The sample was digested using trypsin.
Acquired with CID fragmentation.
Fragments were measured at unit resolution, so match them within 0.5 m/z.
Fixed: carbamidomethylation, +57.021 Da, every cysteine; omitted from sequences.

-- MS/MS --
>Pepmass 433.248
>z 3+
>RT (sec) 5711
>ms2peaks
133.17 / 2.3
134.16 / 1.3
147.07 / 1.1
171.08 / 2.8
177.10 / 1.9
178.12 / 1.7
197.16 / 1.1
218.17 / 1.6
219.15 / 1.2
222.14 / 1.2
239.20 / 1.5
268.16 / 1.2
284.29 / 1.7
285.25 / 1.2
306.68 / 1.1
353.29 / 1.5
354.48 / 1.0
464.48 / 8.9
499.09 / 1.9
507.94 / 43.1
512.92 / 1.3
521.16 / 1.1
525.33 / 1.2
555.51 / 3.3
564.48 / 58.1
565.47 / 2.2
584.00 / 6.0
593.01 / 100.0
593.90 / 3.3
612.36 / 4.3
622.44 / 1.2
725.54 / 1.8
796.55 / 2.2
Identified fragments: 612.36: y5; 796.55: y7 +AL; 464.48: y8++ +M; 507.94: y9++ +S; 564.48: y10++ +L; 593.01: y11++ +G; 171.08: b2 +LG; 584.00: y11-H2O++
Proposed peptide: LGLSMALSHLQK
Chance of being right: 99%
Calculated mass: 1296.7224 Da
Matched intensity: 85%
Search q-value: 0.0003